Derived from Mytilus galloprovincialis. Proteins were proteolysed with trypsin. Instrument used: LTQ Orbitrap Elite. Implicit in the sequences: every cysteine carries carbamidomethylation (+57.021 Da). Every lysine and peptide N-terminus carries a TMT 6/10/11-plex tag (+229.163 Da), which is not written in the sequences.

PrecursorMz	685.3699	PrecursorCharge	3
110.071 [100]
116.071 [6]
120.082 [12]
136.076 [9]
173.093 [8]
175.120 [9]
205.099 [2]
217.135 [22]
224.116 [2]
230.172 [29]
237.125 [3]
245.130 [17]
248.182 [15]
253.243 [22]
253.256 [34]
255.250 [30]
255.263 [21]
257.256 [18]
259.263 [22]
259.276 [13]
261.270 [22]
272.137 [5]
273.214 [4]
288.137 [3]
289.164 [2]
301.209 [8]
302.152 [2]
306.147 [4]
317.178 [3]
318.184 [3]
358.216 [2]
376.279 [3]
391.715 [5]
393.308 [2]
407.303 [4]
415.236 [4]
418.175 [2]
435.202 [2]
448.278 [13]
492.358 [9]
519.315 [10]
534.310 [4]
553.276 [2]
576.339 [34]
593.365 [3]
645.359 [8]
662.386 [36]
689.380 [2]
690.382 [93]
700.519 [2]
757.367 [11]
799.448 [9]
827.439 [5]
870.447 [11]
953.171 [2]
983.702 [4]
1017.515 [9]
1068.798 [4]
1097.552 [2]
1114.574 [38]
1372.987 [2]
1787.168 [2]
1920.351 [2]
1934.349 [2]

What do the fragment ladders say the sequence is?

With a charge of 3+, the precursor at m/z 685.3699 amounts to 2053.088 Da as a neutral molecule.

We read the y series from the C-terminus, starting from water plus a proton (19.018):
y1 175.120: +156.102 = R
y2 289.164: +114.044 = N
y4 553.276: +264.112 = a gap consistent with T + Y
y6 757.367: +204.091 = a gap consistent with F + G
y7 870.447: +113.080 = L/I
y8 1017.515: +147.068 = F
y9 1114.574: +97.059 = P
Difference between MH+ and the last y ion: 939.52 = an unassigned stretch

We read the b series from the N-terminus, starting from a proton (1.007):
b1 301.209: +300.202 = A with the terminal +229.16
b2 448.278: +147.069 = F
b3 519.315: +71.037 = A
b4 576.339: +57.024 = G
b5 690.382: +114.043 = N
b6 827.439: +137.057 = H

From b 827.439, y 1114.574 and the neutral mass: 113.09 = L/I

From these steps alone: AFAGNHLPFL{204.091}{264.112}NR. Mass does not tell L from I, so L stands for either.

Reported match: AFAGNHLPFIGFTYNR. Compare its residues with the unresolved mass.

204.091 Da is GF, whose residues add up to 204.090.
264.112 Da is TY, whose residues add up to 264.111.
Calculated mass 2053.074 Da; observed 2053.088 Da.

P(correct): 0.99
Ion assignments:
ion	m/z
immonium H	110.071
immonium F	120.082
immonium Y	136.076
y1	175.120
internal-GF	205.099
internal-PF-CO	217.135
tag ion	230.172
internal-PF	245.130
y2-NH3	272.137
a1	273.214
internal-GFT-H2O	288.137
y2	289.164
b1	301.209
internal-GFT	306.147
internal-FIG	318.184
internal-LPF	358.216
internal-PFIG	415.236
y3-NH3	435.202
b2	448.278
b3	519.315
y4	553.276
b4	576.339
a5	662.386
b5	690.382
y6	757.367
a6	799.448
b6	827.439
y7	870.447
y8	1017.515
y9-NH3	1097.552
y9	1114.574